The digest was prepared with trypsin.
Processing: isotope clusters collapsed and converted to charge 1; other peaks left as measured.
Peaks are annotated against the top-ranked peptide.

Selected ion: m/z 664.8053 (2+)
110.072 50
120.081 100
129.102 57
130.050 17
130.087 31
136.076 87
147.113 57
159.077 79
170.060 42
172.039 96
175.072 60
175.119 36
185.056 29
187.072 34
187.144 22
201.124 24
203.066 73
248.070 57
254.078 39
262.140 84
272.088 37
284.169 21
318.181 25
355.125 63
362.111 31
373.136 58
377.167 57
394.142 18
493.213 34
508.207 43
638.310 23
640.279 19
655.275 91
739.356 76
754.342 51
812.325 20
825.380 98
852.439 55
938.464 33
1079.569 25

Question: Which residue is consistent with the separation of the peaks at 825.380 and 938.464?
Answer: Taking the difference yields 113.084, in agreement with leucine or isoleucine (L/I), residue mass 113.084.

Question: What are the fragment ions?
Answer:
y1 +K	147.113
y2 +D	262.140
y3 +D	377.167
y4 +M	508.207
y5 +F	655.275
y6 +V	754.342
y7 +A	825.380
y8 +I	938.464
b2 +DS	203.066
y1-H2O	129.102
y1-NH3	130.087
b2-H2O	185.056
b3-H2O	272.088
b4-H2O	373.136
a2	175.072
internal-AVF	318.181
internal-FMD	394.142
internal-VFMD	493.213
F immonium	120.081

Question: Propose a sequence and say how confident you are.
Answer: DSSTIAVFMDDK
Probability: 99%

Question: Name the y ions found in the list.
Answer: y1, y2, y3, y4, y5, y6, y7 and y8.

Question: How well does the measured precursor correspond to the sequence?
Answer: With a calculated m/z of 664.8056, the error comes to -0.4 ppm.

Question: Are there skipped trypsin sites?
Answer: No missed cleavages.

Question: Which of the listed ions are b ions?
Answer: b2.